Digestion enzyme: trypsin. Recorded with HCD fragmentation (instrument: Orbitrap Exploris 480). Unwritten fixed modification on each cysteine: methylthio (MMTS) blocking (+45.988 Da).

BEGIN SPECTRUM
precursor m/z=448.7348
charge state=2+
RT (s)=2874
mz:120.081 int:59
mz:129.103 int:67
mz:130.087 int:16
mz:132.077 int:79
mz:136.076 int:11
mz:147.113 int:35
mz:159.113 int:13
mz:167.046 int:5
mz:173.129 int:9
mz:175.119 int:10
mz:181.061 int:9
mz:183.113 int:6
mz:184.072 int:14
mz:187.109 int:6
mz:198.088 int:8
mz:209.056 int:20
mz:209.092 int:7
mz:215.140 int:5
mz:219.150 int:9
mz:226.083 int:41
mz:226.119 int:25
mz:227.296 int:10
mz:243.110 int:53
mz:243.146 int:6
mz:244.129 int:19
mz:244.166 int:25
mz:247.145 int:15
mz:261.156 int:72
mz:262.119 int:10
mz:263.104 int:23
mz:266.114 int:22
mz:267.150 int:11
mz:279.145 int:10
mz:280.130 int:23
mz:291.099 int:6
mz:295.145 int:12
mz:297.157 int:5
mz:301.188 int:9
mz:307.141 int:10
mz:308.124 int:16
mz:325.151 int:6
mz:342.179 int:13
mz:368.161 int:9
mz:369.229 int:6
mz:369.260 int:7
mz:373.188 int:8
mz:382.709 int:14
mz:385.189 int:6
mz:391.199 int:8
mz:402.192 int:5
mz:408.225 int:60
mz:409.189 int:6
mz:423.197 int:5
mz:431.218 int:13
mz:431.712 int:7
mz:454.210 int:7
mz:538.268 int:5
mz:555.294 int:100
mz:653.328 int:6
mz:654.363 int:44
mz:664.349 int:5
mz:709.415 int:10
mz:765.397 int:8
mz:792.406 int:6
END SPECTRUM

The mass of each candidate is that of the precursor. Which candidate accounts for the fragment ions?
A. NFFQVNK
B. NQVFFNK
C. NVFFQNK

Chosen: B (NQVFFNK).

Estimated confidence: very high, 99%
Peak identities:
120.081	imm(F)
129.103	y1-H2O+
130.087	y1-NH3+
147.113	y1+
219.150	VF-CO internal
226.083	b2-NH3+
243.110	b2+
243.146	y2-H2O+
244.129	y2-NH3+
247.145	VF internal
261.156	y2+
262.119	FN internal
267.150	FF-CO internal
295.145	FF internal
325.151	b3-NH3+
342.179	b3+
391.199	y3-NH3+
408.225	y3+
409.189	FFN internal
538.268	y4-NH3+
555.294	y4+
654.363	y5+
765.397	y6-NH3+